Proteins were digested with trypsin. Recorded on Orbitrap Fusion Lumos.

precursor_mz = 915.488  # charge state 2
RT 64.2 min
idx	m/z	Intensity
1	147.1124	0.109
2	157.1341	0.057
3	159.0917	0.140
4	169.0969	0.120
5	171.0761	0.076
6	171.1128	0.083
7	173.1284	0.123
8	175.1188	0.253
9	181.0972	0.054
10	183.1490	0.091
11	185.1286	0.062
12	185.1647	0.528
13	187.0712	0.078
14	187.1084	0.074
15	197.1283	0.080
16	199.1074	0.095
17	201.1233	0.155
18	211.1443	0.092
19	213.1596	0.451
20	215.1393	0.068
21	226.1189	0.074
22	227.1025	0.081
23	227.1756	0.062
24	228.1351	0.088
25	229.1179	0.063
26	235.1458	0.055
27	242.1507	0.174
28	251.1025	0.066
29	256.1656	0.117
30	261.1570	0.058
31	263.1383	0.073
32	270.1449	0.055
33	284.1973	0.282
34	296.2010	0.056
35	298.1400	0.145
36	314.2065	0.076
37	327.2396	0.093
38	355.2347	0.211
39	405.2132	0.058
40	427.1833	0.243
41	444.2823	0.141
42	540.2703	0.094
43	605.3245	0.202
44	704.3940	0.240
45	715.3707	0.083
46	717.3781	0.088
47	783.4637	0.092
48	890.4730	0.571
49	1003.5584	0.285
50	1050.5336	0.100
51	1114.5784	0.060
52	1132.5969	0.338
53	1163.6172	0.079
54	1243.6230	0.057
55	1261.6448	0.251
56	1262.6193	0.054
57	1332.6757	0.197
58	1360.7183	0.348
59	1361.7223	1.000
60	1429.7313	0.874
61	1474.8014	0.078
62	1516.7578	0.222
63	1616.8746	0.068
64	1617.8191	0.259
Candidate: LVTSPAEE(+14.02)VWVTVTER (30%); alternatively none of these (70%)
Neutral mass: 1828.961 Da
Assignments: y1+ (175.1188); y3+ (405.2132); y5+ (605.3245); y6+ (704.3940); y7+ (890.4730); y9+ (1132.5969); y10+ (1261.6448); y11+ (1332.6757); y12+ (1429.7313); y12++ (715.3707); y13+ (1516.7578); y14+ (1617.8191); b2+ (213.1596); b3+ (314.2065); y9-H2O+ (1114.5784); y10-H2O+ (1243.6230); b3-H2O+ (296.2010); a2+ (185.1647); internal PA (169.0969); internal VT-CO (173.1284); internal VT (201.1233); internal PAE (298.1400); internal PAEE(+14.02)V (540.2703); imm. W (159.0917)